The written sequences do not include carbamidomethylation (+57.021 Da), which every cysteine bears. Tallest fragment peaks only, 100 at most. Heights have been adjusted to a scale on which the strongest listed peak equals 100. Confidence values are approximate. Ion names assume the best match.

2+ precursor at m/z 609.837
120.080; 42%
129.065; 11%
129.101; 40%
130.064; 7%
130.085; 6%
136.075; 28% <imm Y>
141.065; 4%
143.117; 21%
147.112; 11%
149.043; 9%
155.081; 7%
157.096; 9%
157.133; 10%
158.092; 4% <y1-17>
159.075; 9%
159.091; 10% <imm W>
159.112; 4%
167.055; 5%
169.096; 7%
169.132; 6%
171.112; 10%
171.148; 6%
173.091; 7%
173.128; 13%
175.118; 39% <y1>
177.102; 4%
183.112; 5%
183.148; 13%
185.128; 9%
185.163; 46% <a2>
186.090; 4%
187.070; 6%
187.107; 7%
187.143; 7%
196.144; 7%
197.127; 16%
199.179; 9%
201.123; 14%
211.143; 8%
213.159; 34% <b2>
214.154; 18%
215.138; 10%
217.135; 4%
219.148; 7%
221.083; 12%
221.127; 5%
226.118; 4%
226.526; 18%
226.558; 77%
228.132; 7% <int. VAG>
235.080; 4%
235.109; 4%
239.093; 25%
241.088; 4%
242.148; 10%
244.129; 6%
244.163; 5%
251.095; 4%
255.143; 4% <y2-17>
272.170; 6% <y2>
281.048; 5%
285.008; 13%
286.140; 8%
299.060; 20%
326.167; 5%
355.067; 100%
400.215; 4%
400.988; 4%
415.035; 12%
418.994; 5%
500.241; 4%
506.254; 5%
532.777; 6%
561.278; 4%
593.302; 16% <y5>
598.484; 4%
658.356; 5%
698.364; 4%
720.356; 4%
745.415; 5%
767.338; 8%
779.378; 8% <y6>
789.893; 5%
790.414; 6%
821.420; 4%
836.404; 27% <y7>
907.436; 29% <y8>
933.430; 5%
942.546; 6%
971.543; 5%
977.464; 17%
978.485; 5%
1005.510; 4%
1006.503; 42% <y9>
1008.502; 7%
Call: VIVAGWSAYPR (prob. 99%)
Modifications: none; Matched intensity: 26%

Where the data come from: Recorded for this sample: material: tomb wall material. Protease: trypsin. Instrument = Orbitrap Exploris 480; fragmentation = HCD.